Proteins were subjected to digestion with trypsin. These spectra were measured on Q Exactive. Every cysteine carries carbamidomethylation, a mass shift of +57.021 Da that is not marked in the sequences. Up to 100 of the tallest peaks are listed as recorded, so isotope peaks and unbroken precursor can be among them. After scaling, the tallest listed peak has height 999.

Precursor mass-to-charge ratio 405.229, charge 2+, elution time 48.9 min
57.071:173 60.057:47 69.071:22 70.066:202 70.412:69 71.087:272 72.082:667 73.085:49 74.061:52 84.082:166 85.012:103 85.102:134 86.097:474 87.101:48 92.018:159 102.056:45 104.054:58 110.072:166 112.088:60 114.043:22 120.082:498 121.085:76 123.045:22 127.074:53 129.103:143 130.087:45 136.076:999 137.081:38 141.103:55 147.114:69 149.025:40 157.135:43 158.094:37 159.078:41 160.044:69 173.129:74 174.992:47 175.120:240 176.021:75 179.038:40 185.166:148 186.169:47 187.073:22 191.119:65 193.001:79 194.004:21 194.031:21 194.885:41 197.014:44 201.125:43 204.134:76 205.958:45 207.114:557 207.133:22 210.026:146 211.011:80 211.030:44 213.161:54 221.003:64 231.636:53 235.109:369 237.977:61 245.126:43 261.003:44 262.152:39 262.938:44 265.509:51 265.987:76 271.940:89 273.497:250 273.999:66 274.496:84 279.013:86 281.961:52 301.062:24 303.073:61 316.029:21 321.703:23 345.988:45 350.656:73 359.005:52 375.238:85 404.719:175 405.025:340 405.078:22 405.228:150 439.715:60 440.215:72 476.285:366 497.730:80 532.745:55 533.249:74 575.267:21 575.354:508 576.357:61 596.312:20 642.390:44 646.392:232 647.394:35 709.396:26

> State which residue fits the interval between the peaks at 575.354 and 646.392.
The two peaks differ by 71.038; this matches alanine (A), residue mass 71.037.

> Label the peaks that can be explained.
y1: 175.120
y2: 262.152
y3: 375.238
y4: 476.285
y5: 575.354
y6: 646.392
b2: 235.109
y1-17: 158.094
y2-17: 245.126
a2: 207.114
internal VT-28: 173.129
internal VT: 201.125
immonium V: 72.082
immonium T: 74.061
immonium L/I: 86.097
immonium R-17: 112.088
immonium Y: 136.076
immonium V 13C: 73.085
immonium L/I 13C: 87.101
immonium Y 13C: 137.081
y5 13C: 576.357
y6 13C: 647.394

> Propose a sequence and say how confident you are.
YAVTLSR (confidence 99%)